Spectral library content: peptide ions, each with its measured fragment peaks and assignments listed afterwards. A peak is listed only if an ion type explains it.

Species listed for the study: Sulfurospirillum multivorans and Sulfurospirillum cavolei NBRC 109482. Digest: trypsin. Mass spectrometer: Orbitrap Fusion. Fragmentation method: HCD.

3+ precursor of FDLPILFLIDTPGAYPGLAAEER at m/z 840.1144
120.081:10% (immonium F)
136.076:24% (immonium Y)
155.082:12% (internal-PG)
175.119:6% (y1)
183.149:6% (internal-LP-CO)
199.181:7% (internal-IL-CO)
211.144:6% (internal-LP)
217.082:3% (internal-DT)
226.119:14% (internal-PGA)
227.175:5% (internal-IL)
229.118:3% (internal-DL)
235.108:3% (a2)
261.160:5% (internal-LF)
263.103:12% (b2)
268.166:3% (internal-PGL)
304.162:6% (y2)
324.228:9% (internal-LPI)
339.203:3% (internal-PGLA)
342.202:3% (internal-LID)
374.243:4% (internal-ILF)
376.187:6% (b3)
389.182:8% (internal-PGAY)
421.722:27% (y8^2)
433.205:2% (y3)
443.250:2% (internal-LIDT)
471.297:7% (internal-PILF)
473.240:4% (b4)
489.271:3% (internal-FLID)
503.253:4% (y9^2)
504.241:7% (y4)
568.314:3% (b5-H2O)
575.279:14% (y5)
584.381:8% (internal-PILFL)
586.324:8% (b5)
615.810:21% (y12^2)
666.333:3% (y13^2)
688.363:5% (y6)
697.466:4% (internal-PILFLI)
699.408:7% (b6)
745.385:17% (y7)
818.479:6% (a7)
842.438:100% (y8)
846.477:10% (b7)
959.562:8% (b8)
1005.501:15% (y9)
1076.536:4% (y10)
1133.560:10% (y11)
1230.612:32% (y12)
1331.660:3% (y13)
1446.687:5% (y14)
Probability correct: 99%

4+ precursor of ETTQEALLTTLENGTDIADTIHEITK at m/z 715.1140
129.102:21% (y1-H2O)
147.113:18% (y1)
187.144:38% (internal-LT-CO)
197.129:16% (internal-LT-H2O)
203.103:26% (a2)
213.087:17% (b2-H2O)
215.139:33% (internal-LT)
230.114:23% (internal-TQ)
231.098:17% (b2)
243.134:23% (internal-LE)
248.160:32% (y2)
329.146:11% (internal-QEA)
361.245:16% (y3)
388.146:14% (internal-NGTD)
442.194:17% (b4-H2O)
490.288:22% (y4)
571.236:25% (b5-H2O)
627.347:49% (y5)
642.274:46% (b6-H2O)
660.285:34% (b6)
707.366:35% (y13^2)
740.432:17% (y6)
755.354:30% (b7-H2O)
755.875:13% (y14-NH3^2)
764.387:48% (y14^2)
773.368:48% (b7)
819.904:41% (y15-H2O^2)
828.909:60% (y15^2)
841.480:33% (y7)
868.442:21% (b8-H2O)
876.943:11% (y16-NH3^2)
885.451:41% (y16^2)
935.974:21% (y17^2)
956.506:53% (y8)
969.489:16% (b9-H2O)
986.498:20% (y18^2)
987.000:28% (y18^2 iso1)
1027.543:100% (y9)
1140.627:33% (y10)
1255.654:29% (y11)
1413.722:13% (y13)
Probability correct: 99%